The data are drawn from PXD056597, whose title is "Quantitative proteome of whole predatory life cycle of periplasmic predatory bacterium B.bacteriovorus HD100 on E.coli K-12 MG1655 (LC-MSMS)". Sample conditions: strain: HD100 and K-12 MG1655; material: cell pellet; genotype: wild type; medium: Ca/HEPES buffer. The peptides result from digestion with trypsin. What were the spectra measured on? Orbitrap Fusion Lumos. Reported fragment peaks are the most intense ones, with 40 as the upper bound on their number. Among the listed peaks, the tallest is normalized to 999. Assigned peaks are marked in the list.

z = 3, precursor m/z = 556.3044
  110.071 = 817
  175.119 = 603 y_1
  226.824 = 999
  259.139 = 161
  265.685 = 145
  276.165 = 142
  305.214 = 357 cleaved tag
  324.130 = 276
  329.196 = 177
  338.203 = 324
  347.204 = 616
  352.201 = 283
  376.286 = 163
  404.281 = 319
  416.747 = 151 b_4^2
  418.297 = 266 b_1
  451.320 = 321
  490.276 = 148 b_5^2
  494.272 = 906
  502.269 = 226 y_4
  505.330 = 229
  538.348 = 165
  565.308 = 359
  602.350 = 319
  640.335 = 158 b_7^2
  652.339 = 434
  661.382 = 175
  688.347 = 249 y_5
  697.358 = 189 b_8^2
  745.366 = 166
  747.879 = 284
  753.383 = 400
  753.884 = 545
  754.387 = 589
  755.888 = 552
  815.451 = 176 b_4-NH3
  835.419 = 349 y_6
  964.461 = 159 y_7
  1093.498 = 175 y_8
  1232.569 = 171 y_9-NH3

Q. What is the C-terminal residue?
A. R, that is, arginine.

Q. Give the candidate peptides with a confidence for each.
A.
  [TMTpro]-IREEFWNNVR [0.99]

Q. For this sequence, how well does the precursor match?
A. The calculated value is m/z 556.3043, and the resulting error is +0.1 ppm.

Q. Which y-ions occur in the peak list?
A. y1, y4, y5, y6, y7 and y8.

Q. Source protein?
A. succinate dehydrogenase (sdhA, Q6MRQ0), residues 534 to 543.